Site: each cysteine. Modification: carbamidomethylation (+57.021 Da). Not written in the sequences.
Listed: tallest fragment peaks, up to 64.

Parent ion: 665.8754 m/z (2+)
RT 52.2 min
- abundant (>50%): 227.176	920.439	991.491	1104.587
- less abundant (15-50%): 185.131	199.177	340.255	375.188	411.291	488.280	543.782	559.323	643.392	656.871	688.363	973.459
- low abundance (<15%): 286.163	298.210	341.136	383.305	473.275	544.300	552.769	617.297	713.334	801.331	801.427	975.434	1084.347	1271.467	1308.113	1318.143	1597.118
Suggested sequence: LLLATMEALNGGK
How sure: confident, 99%
Mods: none
Elemental formula: C58H103N15O18S
Precursor mass error: +2.7 ppm
Measured neutral mass: 1329.736 Da
Stretches of unproven order: T5-M6, N10-K13
Explained peaks: 920.439: y(9); 991.491: y(10); 227.176: b(2); 1104.587: y(11); 488.280: y(5); 340.255: b(3); 543.782: y(11)-H2O++; 411.291: b(4); 656.871: precursor-H2O++; 688.363: y(7); 185.131: LA internal; 375.188: y(4); 559.323: y(6); 643.392: b(6); 973.459: y(10)-H2O; 199.177: a(2); 298.210: LLA internal; 383.305: a(4); 552.769: y(11)++

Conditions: Proteolysis was carried out with trypsin.